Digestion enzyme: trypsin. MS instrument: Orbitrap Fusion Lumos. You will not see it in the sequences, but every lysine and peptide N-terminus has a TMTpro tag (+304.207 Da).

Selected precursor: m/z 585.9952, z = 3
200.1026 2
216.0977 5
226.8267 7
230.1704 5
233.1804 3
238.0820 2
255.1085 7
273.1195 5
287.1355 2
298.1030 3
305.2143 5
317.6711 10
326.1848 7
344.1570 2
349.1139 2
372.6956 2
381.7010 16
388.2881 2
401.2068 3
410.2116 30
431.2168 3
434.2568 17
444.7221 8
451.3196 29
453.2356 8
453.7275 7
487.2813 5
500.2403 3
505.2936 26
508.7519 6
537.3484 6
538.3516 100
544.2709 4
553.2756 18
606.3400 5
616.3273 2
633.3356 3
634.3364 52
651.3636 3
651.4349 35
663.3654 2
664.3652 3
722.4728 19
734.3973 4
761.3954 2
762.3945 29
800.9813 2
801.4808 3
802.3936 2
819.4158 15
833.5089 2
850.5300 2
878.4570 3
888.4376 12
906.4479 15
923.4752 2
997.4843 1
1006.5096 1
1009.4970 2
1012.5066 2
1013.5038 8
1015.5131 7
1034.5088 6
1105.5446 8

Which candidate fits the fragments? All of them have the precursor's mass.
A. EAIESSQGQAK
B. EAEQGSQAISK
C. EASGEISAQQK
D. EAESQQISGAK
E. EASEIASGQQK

Answer: B

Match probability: 99%
Peaks accounted for:
- 200.1026: internal QA
- 216.0977: internal SQ
- 255.1085: internal QGS-H2O
- 273.1195: internal QGS
- 287.1355: internal SQA
- 305.2143: tag ion
- 344.1570: internal GSQA
- 434.2568: b1
- 451.3196: y1
- 487.2813: b2-H2O
- 505.2936: b2
- 538.3516: y2
- 606.3400: a3
- 616.3273: b3-H2O
- 634.3364: b3
- 651.4349: y3
- 722.4728: y4
- 734.3973: a4
- 762.3945: b4
- 802.3936: b5-NH3
- 819.4158: b5
- 833.5089: y5-NH3
- 850.5300: y5
- 878.4570: a6
- 888.4376: b6-H2O
- 906.4479: b6
- 1006.5096: a7
- 1034.5088: b7
- 1105.5446: b8